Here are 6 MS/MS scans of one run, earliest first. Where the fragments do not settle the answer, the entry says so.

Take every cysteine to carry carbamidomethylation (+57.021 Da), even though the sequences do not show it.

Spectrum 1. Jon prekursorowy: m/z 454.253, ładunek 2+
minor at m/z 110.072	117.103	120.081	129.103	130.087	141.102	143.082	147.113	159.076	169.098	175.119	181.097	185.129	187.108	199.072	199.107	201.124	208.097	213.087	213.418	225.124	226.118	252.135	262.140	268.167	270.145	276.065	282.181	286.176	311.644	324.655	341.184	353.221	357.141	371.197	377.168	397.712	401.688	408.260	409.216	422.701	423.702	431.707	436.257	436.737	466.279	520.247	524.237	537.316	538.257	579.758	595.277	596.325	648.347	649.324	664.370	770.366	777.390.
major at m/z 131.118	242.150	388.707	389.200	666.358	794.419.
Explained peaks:
147.113	y1 +K
466.279	y3 +YR
537.316	y4 +A
666.358	y5 +E
794.419	y6 +Q
397.712	y6(2+)
242.150	b2 +IQ
371.197	b3 +E
129.103	y1-H2O
130.087	y1-NH3
648.347	y5-H2O
777.390	y6-NH3
388.707	y6-H2O(2+)
389.200	y6-NH3(2+)
225.124	b2-NH3
Putative IDs:
- IQEAYRK, 85%

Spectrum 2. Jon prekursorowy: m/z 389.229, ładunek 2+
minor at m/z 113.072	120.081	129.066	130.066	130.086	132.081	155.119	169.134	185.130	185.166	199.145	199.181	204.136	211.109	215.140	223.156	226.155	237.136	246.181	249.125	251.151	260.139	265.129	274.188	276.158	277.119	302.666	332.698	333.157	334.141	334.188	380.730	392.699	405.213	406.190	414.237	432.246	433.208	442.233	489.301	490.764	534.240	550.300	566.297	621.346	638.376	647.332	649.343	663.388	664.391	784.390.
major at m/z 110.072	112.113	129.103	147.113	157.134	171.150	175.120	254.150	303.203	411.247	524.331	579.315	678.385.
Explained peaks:
147.113	y1 +K
246.181	y2 +V
303.203	y3 +G
432.246	y4 +E
579.315	y5 +F
678.385	y6 +V
199.145	b2 +VV
129.103	y1-H2O
130.086	y1-NH3
414.237	y4-H2O
171.150	a2
334.141	int(FEG)
433.208	int(VFEG)
120.081	imm. F
Putative IDs:
- VVFEGVK, 98%

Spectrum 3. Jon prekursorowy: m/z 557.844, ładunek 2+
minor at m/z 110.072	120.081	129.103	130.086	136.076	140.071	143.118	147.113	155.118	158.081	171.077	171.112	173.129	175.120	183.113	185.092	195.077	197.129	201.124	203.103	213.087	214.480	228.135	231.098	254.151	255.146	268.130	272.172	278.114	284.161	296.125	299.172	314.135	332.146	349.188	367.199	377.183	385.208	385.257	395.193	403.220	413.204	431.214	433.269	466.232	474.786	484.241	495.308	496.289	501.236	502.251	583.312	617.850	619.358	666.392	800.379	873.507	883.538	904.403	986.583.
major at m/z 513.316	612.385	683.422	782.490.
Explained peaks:
147.113	y1 +K
873.507	y8
986.583	y9 +I
129.103	y1-H2O
130.086	y1-NH3
Putative IDs:
- KIDIQVASLK, 40%
Further peaks fit a co-eluting peptide: ETTVAVQIPR (2+), giving y1 175.120, b2 231.098, y2 272.172, b3 332.146, y3 385.257, b4 431.214, b5 502.251, y4 513.316, y5 612.385, y6 683.422, y7 782.490, y8 883.538

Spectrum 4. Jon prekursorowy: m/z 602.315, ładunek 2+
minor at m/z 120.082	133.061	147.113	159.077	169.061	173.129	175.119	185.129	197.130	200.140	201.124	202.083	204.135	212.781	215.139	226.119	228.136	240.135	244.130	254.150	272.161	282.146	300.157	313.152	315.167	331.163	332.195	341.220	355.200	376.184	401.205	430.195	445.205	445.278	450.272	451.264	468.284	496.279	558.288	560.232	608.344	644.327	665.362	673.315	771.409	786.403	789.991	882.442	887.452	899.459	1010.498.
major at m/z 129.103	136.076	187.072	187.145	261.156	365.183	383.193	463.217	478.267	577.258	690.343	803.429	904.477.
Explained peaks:
147.113	y1 +K
204.135	y2 +G
690.343	y8
803.429	y9 +L
272.161	b3 +GIT
401.205	b4 +E
129.103	y1-H2O
673.315	y8-NH3
786.403	y9-NH3
254.150	b3-H2O
383.193	b4-H2O
496.279	b5-H2O
Putative IDs:
- GITELAGESAAGK, 85%
Further peaks fit a co-eluting peptide: EKPTGLGPQQYYLQGK (3+), giving y3 332.195, b3 355.200, y4 445.278, y5 608.344, y6 771.409, y7 899.459

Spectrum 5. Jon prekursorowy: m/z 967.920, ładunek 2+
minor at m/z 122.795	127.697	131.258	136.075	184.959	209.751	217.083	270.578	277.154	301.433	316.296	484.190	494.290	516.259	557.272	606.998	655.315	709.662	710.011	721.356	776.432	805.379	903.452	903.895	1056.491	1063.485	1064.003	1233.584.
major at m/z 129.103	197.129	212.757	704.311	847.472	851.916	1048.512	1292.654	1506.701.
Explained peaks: none
Putative IDs: none found

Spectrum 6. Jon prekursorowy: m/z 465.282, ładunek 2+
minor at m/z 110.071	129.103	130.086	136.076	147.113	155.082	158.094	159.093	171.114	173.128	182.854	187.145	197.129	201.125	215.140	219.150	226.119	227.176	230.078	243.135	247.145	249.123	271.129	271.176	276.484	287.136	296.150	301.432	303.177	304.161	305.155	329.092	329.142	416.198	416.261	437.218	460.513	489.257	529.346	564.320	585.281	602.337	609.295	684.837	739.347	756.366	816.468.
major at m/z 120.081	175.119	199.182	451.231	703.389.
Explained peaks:
175.119	y1 +R
303.177	y2 +Q
489.257	y3 +W
602.337	y4 +L
703.389	y5 +T
816.468	y6 +I
227.176	b2 +LI
158.094	y1-NH3
199.182	a2
159.093	imm. W
Putative IDs:
- LITLWQR, 75%
- LLTLWQR, 20%
The sequence fits with Ile and with Leu.

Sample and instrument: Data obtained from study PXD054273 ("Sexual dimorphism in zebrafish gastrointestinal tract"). Sample source (organism): Danio rerio. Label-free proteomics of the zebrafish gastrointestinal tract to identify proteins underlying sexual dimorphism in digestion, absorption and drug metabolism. The sample: material: gastrointestinal tract. The proteins were cleaved with trypsin. The measurements used Q Exactive HF as the mass spectrometer and HCD for fragmentation.